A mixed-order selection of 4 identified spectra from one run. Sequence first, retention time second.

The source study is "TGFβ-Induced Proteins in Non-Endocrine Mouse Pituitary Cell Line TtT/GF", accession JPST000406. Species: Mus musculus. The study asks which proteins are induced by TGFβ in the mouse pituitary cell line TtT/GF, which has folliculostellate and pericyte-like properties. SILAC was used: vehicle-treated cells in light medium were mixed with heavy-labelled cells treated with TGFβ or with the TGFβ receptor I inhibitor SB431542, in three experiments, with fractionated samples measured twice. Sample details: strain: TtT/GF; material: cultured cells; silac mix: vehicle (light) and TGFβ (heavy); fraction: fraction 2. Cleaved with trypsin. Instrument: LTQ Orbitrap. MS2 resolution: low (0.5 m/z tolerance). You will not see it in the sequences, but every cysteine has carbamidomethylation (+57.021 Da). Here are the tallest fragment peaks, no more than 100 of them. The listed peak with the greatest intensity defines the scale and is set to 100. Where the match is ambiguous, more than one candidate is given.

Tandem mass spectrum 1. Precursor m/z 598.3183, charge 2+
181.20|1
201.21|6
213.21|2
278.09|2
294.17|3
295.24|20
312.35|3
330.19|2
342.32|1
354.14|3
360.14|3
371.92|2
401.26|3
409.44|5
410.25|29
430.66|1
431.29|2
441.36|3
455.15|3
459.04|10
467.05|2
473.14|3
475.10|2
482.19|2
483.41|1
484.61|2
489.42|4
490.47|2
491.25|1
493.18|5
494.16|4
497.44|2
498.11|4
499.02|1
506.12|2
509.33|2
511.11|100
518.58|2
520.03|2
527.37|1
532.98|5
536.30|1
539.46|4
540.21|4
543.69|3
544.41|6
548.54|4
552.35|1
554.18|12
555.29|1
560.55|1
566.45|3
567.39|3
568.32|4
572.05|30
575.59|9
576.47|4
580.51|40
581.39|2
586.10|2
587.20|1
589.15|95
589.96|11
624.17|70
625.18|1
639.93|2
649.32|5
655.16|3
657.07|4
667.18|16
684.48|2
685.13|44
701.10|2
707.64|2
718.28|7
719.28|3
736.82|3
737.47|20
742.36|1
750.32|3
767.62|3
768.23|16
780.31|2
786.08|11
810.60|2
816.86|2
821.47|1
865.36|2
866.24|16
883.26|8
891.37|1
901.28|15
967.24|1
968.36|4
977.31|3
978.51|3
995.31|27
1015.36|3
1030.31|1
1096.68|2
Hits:
#1 VTEELLTDNR[Label:13C(6)]	confident
Identified fragments: 278.09 -> y2-NH3+, 295.24 -> y2+, 330.19 -> b3+, 410.25 -> y3+, 459.04 -> b4+, 493.18 -> y4-H2O+, 511.11 -> y4+, 554.18 -> b5-H2O+, 555.29 -> b5-H2O+ isotope, 572.05 -> b5+, 589.15 -> p-H2O++, 624.17 -> y5+, 625.18 -> y5+ isotope, 667.18 -> b6-H2O+, 685.13 -> b6+, 737.47 -> y6+, 768.23 -> b7-H2O+, 786.08 -> b7+, 866.24 -> y7+, 883.26 -> b8-H2O+, 901.28 -> b8+, 977.31 -> y8-H2O+, 995.31 -> y8+, 1015.36 -> b9+
RT (min): 37.9

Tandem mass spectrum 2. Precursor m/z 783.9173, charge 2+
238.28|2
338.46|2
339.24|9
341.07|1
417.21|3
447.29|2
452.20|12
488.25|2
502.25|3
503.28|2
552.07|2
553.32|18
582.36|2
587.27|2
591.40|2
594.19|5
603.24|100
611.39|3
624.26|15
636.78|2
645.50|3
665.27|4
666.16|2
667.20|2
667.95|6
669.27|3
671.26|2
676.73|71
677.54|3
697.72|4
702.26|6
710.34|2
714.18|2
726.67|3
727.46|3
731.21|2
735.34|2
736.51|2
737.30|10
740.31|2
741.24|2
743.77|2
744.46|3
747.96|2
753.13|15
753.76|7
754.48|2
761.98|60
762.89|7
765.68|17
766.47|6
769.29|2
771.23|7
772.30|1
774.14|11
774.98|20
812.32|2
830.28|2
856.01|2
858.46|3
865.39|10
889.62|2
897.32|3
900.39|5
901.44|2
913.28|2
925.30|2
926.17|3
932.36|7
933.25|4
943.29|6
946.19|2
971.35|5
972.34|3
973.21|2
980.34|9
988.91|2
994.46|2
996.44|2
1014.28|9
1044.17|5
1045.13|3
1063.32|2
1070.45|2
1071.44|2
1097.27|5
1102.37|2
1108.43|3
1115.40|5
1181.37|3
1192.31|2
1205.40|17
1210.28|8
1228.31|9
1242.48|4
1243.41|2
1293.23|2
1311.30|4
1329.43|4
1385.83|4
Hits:
#1 VDFPQDQLATLTGR[Label:13C(6)]	confident
Identified fragments: 339.24 -> y3+, 452.20 -> y4+, 553.32 -> y5+, 603.24 -> y11++, 624.26 -> y6+, 676.73 -> y12++, 702.26 -> b6+, 737.30 -> y7+, 774.98 -> p-H2O++, 830.28 -> b7+, 865.39 -> y8+, 925.30 -> b8-H2O+, 943.29 -> b8+, 980.34 -> y9+, 996.44 -> b9-H2O+, 1014.28 -> b9+, 1108.43 -> y10+, 1115.40 -> b10+, 1205.40 -> y11+, 1228.31 -> b11+, 1329.43 -> b12+
RT (min): 74.9

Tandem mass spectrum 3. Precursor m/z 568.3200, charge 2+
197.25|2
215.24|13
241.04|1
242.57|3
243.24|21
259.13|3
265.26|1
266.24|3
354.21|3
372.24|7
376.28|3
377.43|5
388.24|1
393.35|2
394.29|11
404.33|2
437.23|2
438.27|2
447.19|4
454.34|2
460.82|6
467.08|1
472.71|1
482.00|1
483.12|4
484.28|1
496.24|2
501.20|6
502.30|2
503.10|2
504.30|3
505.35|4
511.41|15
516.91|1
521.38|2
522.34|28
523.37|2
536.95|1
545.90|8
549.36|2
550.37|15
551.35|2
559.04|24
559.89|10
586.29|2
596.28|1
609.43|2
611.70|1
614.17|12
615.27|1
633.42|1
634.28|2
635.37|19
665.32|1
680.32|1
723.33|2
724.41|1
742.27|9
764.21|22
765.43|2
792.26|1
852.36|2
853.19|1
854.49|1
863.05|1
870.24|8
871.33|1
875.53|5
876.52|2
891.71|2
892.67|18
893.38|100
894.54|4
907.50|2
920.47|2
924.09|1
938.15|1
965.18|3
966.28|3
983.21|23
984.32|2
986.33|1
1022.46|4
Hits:
#1 LEEELQQLK[Label:13C(6)]	confident
Identified fragments: 215.24 -> a2+, 243.24 -> b2+, 266.24 -> y2+, 354.21 -> b3-H2O+, 372.24 -> b3+, 376.28 -> y3-H2O+, 394.29 -> y3+, 447.19 -> y7++, 483.12 -> b4-H2O+, 484.28 -> b4-H2O+ isotope, 501.20 -> b4+, 502.30 -> b4+ isotope, 504.30 -> y4-H2O+, 505.35 -> y4-NH3+, 522.34 -> y4+, 523.37 -> y4+ isotope, 559.04 -> p-H2O++, 614.17 -> b5+, 615.27 -> b5+ isotope, 635.37 -> y5+, 742.27 -> b6+, 764.21 -> y6+, 870.24 -> b7+, 871.33 -> b7+ isotope, 875.53 -> y7-H2O+, 893.38 -> y7+, 894.54 -> y7+ isotope, 966.28 -> b8-NH3+, 983.21 -> b8+, 984.32 -> b8+ isotope, 1022.46 -> y8+
RT (min): 45.6

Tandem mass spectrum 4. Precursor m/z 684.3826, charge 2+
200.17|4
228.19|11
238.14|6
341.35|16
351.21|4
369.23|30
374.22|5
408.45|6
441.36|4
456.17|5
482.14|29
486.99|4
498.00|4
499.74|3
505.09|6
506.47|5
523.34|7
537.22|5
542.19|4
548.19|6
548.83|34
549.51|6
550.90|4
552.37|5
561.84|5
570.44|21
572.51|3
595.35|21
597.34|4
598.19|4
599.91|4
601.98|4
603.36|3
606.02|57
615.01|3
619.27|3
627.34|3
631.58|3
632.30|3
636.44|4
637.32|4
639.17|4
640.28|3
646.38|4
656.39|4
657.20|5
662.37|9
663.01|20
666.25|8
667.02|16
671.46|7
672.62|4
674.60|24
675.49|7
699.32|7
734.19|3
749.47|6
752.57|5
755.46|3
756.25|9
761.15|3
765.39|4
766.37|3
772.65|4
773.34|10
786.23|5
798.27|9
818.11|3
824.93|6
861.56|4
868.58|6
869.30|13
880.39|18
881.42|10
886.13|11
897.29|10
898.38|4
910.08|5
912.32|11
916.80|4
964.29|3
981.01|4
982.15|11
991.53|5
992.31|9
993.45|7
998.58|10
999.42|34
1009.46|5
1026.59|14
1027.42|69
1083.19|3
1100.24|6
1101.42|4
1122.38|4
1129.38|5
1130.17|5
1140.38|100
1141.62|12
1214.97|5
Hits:
#1 NLLDSMVLITDK[Label:13C(6)]	confident
Identified fragments: 200.17 -> a2+, 228.19 -> b2+, 341.35 -> b3+, 351.21 -> y3-H2O+, 369.23 -> y3+, 456.17 -> b4+, 482.14 -> y4+, 595.35 -> y5+, 657.20 -> b6-NH3+, 756.25 -> b7-NH3+, 773.34 -> b7+, 869.30 -> b8-NH3+, 912.32 -> y8+, 999.42 -> b9+, 1009.46 -> y9-H2O+, 1027.42 -> y9+, 1140.38 -> y10+
RT (min): 89.7